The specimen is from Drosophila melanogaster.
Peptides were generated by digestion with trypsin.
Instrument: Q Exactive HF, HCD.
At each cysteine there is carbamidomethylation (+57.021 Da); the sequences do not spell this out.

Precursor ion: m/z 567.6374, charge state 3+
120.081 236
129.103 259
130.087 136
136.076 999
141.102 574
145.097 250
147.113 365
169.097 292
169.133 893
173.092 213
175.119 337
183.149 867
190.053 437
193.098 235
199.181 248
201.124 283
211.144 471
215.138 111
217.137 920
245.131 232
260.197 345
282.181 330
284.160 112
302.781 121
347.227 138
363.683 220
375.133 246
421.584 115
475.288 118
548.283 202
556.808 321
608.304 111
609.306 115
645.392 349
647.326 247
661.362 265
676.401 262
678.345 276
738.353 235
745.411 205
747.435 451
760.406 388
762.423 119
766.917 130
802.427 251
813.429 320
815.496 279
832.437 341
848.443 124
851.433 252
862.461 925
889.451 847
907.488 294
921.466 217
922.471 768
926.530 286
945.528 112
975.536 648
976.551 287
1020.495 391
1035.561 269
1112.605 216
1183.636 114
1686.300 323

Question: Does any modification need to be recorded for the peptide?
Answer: No, nothing to report.

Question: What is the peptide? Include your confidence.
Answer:
- PATTFAHLDATTVLSR - 0.99

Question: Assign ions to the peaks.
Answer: 120.081 imm F, 141.102 a2, 169.097 b2, 175.119 y1, 363.683 b7++, 556.808 y10++, 676.401 y6, 747.435 y7, 766.917 y14++, 802.427 y15++, 862.461 y8, 975.536 y9, 1112.605 y10, 1183.636 y11

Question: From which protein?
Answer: ATP synthase subunit beta, mitochondrial (ATPsynbeta, Q05825), residues 349 to 364 (shared; other genes: 1).

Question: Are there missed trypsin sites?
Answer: Zero.